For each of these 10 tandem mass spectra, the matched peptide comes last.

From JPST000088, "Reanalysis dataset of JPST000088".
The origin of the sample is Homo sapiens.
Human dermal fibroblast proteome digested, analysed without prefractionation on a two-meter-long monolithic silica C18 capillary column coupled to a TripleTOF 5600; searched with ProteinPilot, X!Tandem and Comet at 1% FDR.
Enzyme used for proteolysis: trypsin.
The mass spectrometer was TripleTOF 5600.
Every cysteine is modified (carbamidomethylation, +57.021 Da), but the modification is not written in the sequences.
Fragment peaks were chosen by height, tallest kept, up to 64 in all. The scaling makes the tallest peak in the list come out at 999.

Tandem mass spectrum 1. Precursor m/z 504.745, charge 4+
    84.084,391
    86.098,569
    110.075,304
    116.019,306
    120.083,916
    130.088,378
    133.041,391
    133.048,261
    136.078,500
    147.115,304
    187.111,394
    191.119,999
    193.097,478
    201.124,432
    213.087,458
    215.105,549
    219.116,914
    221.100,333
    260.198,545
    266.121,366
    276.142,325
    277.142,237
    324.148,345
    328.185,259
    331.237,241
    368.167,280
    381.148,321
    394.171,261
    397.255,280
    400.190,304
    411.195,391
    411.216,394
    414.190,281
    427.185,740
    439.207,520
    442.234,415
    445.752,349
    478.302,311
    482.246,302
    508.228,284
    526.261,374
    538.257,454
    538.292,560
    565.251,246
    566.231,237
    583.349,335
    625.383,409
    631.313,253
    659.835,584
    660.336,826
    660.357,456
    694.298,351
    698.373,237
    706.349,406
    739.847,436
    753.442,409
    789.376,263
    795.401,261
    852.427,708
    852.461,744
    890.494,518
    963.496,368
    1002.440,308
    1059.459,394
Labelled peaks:
m/z 147.12: y1
m/z 260.20: y2
m/z 331.24: y3
m/z 478.30: y4
m/z 625.38: y5
m/z 753.44: y6
m/z 890.49: y7
m/z 445.75: y7^2
m/z 538.29: y9^2
m/z 631.31: y11^2
m/z 659.84: y12^2
m/z 739.85: y13^2
m/z 789.38: y14^2
m/z 219.12: b2
m/z 439.21: b4
m/z 538.26: b5
m/z 130.09: y1-NH3
m/z 191.12: a2
m/z 86.10: Imm-L/I
m/z 120.08: Imm-F
m/z 136.08: Imm-Y
m/z 660.34: y12^2 iso1
Candidate peptides:
1. AFGYVCGGEGQHQFFAIK (99%)
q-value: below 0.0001 | Observed mass: 2014.951 Da

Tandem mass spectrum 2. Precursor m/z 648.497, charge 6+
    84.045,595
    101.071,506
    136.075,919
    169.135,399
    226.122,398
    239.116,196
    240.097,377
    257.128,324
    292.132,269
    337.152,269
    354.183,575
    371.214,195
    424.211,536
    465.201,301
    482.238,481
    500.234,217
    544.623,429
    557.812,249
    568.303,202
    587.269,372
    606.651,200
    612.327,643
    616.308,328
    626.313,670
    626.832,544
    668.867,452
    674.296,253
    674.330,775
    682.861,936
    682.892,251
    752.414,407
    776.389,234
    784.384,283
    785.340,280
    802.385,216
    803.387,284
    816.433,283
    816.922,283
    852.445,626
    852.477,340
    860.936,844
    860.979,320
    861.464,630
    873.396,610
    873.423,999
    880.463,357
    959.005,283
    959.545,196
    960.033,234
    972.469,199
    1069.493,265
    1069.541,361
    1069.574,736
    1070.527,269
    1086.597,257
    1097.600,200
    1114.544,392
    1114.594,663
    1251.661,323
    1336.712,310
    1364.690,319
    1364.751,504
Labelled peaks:
m/z 424.21: y4
m/z 802.39: y7
m/z 873.42: y8
m/z 972.47: y9
m/z 1069.54: y10
m/z 752.41: b6
m/z 880.46: b7
m/z 1114.59: b9
m/z 626.31: b10^2
m/z 682.86: b11^2
m/z 860.94: b15^2
m/z 606.65: b16^3
m/z 959.01: b17^2
m/z 785.34: y7-NH3
m/z 816.43: b14-H2O^2
m/z 816.92: b14-NH3^2
m/z 852.45: b15-NH3^2
m/z 482.24: int QQQP
m/z 500.23: int QPHH
m/z 616.31: int PVYQQ
m/z 84.05: Imm-E-H2O
m/z 101.07: Imm-Q
m/z 136.08: Imm-Y
Candidate peptides:
1. RPLEQQQPHHIPTSAPVYQQPQQQPVAQSYGGYK (90%)
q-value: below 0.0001 | Observed mass: 3884.938 Da

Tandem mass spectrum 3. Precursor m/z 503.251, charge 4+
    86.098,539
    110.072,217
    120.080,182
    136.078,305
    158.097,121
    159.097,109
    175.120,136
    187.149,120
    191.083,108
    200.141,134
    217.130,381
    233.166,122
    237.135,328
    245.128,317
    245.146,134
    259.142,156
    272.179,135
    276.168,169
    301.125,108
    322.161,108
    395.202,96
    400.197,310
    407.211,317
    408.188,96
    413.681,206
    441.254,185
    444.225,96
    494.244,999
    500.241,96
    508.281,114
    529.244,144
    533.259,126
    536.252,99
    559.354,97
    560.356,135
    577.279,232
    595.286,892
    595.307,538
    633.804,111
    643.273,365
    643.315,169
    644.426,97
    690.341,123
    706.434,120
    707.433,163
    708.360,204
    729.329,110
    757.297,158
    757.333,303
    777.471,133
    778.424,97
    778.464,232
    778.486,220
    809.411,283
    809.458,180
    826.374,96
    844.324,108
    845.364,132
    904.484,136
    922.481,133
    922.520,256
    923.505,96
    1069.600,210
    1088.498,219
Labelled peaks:
m/z 175.12: y1
m/z 276.17: y2
m/z 407.21: y3
m/z 494.24: y4
m/z 595.29: y5
m/z 708.36: y6
m/z 809.41: y7
m/z 922.52: y8
m/z 237.14: b2
m/z 400.20: b3
m/z 529.24: b4
m/z 643.27: b5
m/z 757.33: b6
m/z 1088.50: b9
m/z 259.14: y2-NH3
m/z 577.28: y5-H2O
m/z 904.48: y8-H2O
m/z 413.68: b7-H2O^2
m/z 245.13: int PF
m/z 86.10: Imm-L/I
m/z 110.07: Imm-H
m/z 120.08: Imm-F
m/z 136.08: Imm-Y
Candidate peptides:
1. VHYENNSPFLTITSMTR (99%)
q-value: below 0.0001 | Observed mass: 2008.975 Da

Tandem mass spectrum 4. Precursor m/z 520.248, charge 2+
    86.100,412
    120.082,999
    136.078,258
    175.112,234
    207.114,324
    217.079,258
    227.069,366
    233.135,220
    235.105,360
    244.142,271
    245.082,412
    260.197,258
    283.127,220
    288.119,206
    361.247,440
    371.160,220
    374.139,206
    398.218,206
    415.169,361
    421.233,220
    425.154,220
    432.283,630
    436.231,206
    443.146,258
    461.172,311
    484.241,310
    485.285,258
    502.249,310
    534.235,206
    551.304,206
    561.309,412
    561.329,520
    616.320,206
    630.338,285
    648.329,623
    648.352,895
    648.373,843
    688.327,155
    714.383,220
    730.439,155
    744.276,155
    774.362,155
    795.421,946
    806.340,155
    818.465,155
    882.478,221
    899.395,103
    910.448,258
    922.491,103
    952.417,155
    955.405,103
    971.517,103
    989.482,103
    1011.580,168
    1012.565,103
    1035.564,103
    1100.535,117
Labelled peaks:
m/z 260.20: y2
m/z 361.25: y3
m/z 432.28: y4
m/z 561.33: y5
m/z 648.35: y6
m/z 795.42: y7
m/z 398.22: y7^2
m/z 910.45: y8
m/z 630.34: y6-H2O
m/z 227.07: b2-H2O
m/z 374.14: b3-H2O
m/z 461.17: b4-H2O
m/z 217.08: a2
m/z 288.12: int SEA
m/z 120.08: Imm-F
Candidate peptides:
1. EDFSEATLK (99%)
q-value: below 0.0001 | Observed mass: 1038.481 Da

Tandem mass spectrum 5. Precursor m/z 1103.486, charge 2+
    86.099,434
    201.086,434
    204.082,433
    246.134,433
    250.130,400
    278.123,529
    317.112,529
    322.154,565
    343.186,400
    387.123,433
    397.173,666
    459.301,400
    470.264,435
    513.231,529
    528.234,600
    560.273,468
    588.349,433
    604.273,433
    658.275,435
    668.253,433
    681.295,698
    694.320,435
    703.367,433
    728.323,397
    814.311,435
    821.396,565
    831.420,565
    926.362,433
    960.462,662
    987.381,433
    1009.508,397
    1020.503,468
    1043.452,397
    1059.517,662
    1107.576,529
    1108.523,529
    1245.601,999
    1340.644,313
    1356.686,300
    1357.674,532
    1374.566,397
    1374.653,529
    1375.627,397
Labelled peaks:
m/z 459.30: y4
m/z 588.35: y5
m/z 703.37: y6
m/z 831.42: y8
m/z 960.46: y9
m/z 1059.52: y10
m/z 1245.60: y12
m/z 1374.65: y13
m/z 317.11: b3
m/z 387.12: b4-NH3
m/z 814.31: b8-H2O
m/z 86.10: Imm-L/I
Candidate peptides:
1. SNDSEEGLEDAVEGADEALQK (90%)
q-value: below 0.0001 | Observed mass: 2204.957 Da

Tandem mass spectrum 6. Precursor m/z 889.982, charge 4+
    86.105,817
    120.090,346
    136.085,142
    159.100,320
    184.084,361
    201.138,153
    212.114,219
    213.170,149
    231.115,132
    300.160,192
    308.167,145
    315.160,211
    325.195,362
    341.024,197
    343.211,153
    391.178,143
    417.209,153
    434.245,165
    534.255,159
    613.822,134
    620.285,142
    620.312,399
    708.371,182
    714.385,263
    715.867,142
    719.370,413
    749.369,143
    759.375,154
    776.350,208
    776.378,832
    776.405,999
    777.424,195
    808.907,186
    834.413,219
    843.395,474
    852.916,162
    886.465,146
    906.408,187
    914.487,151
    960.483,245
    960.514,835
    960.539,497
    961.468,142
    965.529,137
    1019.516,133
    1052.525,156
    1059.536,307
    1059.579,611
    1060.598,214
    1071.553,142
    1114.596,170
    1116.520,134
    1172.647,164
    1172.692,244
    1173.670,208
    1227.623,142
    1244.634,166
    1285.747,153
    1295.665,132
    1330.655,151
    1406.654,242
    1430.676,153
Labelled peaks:
m/z 719.37: y5
m/z 776.38: y6
m/z 960.51: y8
m/z 1059.58: y9
m/z 1172.65: y10
m/z 1285.75: y11
m/z 1244.63: b11
m/z 1430.68: b12
m/z 715.87: b12^2
m/z 808.91: b13^2
m/z 759.38: y6-NH3
m/z 613.82: b11-H2O^2
m/z 843.40: b14-H2O^2
m/z 1071.55: b18-NH3^2
Candidate peptides:
1. QTSESTNQRVLWWSILQTLILVAIGVWQMR (90%)
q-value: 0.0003 | Observed mass: 3555.899 Da

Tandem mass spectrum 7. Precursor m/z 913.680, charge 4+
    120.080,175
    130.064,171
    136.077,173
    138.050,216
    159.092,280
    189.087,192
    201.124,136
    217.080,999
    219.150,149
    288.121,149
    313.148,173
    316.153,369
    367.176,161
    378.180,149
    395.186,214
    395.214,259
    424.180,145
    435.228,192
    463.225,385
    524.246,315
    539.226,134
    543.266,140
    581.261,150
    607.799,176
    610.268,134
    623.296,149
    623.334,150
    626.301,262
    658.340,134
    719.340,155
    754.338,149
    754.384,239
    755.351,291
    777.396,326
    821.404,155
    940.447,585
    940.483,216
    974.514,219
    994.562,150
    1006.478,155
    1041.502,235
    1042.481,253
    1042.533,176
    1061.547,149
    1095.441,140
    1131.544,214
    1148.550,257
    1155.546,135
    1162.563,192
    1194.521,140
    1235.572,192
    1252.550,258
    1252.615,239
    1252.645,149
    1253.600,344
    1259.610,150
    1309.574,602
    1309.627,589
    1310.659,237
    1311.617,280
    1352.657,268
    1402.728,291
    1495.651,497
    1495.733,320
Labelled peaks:
m/z 395.21: y3
m/z 524.25: y4
m/z 940.45: y7
m/z 1041.50: y8
m/z 1155.55: y9
m/z 1252.62: y10
m/z 1309.57: y11
m/z 1495.65: y12
m/z 217.08: b2
m/z 316.15: b3
m/z 463.23: b4
m/z 378.18: y3-NH3
m/z 1235.57: y10-NH3
m/z 189.09: a2
m/z 435.23: a4
m/z 288.12: int GET
m/z 120.08: Imm-F
m/z 136.08: Imm-Y
m/z 159.09: Imm-W
Candidate peptides:
1. SEVFYPGETVVHGPGEATAVEWGPNTWMVEYGR (90%)
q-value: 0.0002 | Observed mass: 3650.691 Da

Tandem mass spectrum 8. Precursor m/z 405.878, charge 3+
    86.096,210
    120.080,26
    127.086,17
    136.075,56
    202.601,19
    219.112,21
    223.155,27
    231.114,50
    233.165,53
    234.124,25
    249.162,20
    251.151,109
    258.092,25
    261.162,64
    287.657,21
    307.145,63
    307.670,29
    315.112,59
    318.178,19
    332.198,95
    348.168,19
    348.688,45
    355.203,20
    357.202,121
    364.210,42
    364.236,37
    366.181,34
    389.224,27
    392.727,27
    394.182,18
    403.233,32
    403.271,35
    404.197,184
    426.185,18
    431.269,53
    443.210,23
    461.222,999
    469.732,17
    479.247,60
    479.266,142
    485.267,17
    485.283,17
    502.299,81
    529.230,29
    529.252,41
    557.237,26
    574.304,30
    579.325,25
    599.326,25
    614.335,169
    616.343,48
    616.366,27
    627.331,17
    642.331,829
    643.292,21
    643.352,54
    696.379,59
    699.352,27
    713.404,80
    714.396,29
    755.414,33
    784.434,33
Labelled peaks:
m/z 307.15: y2
m/z 404.20: y3
m/z 202.60: y3^2
m/z 461.22: y4
m/z 231.11: y4^2
m/z 574.30: y5
m/z 287.66: y5^2
m/z 251.15: b2
m/z 364.24: b3
m/z 479.27: b4
m/z 642.33: b5
m/z 755.41: b6
m/z 443.21: y4-H2O
m/z 223.16: a2
m/z 614.34: a5
m/z 258.09: int PC
m/z 315.11: int GPC
m/z 366.18: int HLD
m/z 86.10: Imm-L/I
m/z 136.08: Imm-Y
Candidate peptides:
1. LHLDYIGPCK (99%)
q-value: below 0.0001 | Observed mass: 1214.612 Da

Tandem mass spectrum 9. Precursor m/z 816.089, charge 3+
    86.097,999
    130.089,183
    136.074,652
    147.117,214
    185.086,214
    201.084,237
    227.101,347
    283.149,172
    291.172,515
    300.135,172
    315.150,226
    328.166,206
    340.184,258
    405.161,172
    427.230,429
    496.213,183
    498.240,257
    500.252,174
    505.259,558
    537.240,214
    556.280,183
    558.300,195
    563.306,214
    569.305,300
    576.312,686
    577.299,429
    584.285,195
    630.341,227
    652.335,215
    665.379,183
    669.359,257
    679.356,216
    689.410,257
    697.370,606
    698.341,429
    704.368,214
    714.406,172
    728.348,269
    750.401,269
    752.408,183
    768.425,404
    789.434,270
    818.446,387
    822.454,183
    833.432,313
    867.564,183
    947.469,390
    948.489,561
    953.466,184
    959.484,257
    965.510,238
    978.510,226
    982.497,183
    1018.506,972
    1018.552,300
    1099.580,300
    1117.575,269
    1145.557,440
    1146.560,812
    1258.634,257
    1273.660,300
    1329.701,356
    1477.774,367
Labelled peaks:
m/z 505.26: y5
m/z 947.47: y9
m/z 1018.51: y10
m/z 1117.58: y11
m/z 1145.56: b11
m/z 1258.63: b12
m/z 340.18: int PEL
m/z 86.10: Imm-L/I
m/z 136.07: Imm-Y
Candidate peptides:
1. SPELAAQPSTYLAVAEELADVSGK (90%)
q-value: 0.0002 | Observed mass: 2445.245 Da

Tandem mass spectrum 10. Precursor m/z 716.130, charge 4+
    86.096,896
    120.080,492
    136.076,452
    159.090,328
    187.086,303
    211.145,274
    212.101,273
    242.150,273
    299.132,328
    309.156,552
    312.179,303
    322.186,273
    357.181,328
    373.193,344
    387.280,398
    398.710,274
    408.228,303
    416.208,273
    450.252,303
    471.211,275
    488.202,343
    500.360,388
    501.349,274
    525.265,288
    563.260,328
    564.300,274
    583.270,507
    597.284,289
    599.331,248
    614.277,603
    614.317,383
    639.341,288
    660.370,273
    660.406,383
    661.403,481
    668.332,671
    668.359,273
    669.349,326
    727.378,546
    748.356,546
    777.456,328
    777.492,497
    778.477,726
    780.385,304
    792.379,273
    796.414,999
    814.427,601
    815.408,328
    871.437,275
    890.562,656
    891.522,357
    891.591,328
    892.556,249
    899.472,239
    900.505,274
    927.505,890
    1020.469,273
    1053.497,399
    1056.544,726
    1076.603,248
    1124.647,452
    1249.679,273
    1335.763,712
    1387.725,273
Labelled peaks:
m/z 387.28: y3
m/z 500.36: y4
m/z 777.46: y6
m/z 890.56: y7
m/z 1124.65: y9
m/z 1335.76: y11
m/z 614.28: b5
m/z 727.38: b6
m/z 814.43: b7
m/z 927.51: b8
m/z 1056.54: b9
m/z 564.30: b10^2
m/z 299.13: b5-NH3^2
m/z 796.41: b7-H2O
m/z 398.71: b7-H2O^2
m/z 669.35: b12-NH3^2
m/z 86.10: Imm-L/I
m/z 120.08: Imm-F
m/z 136.08: Imm-Y
Candidate peptides:
1. RLDNDISLEAQVGDPNSFLNYLVLR (90%)
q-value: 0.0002 | Observed mass: 2860.491 Da